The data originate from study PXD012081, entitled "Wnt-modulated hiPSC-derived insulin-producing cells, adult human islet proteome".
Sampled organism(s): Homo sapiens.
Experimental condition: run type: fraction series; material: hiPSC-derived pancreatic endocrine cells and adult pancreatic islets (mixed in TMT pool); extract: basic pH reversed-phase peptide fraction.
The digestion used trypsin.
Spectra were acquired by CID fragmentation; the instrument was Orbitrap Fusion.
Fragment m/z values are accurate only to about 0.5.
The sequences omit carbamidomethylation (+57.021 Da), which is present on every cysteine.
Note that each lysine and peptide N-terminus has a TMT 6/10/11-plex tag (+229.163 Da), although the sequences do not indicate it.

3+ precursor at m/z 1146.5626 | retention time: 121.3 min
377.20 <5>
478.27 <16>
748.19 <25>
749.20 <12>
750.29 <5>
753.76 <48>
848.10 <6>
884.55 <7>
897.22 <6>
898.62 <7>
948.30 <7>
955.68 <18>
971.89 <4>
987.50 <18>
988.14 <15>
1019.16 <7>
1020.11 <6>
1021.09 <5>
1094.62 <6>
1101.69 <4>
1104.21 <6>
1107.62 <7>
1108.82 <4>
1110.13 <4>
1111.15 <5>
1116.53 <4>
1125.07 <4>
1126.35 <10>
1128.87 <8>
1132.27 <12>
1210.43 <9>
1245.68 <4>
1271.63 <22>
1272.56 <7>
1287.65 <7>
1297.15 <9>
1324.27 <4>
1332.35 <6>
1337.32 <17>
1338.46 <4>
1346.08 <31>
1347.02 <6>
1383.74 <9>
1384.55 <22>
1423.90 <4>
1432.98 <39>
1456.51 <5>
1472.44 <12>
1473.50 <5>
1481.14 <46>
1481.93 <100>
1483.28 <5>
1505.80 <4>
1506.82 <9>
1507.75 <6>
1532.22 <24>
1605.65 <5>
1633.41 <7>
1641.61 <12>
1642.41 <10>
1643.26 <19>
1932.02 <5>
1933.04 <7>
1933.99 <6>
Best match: FTPPPQPQQCMEFDKEATVPCSATGR
Assignment confidence: fairly confident
Modifications: only the fixed ones; Precursor mass error: +1.2 ppm; Matched intensity: 32%; Cleavages seen: 7 of 25; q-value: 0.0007; Protein's organism: Homo sapiens; Order not shown by the fragments: P5-D14, K15-E16, T18-V19, P20-R26
Peak annotations: 377.20 is b1+; 478.27 is b2+; 748.19 is y7+; 749.20 is y7+ isotope; 753.76 is y12++; 948.30 is y9+; 987.50 is y24+++; 1210.43 is b16++; 1245.68 is b17++; 1346.08 is b19++; 1383.74 is y22++; 1481.14 is y24++; 1505.80 is y12+; 1933.04 is b14+; 1933.99 is b14+ isotope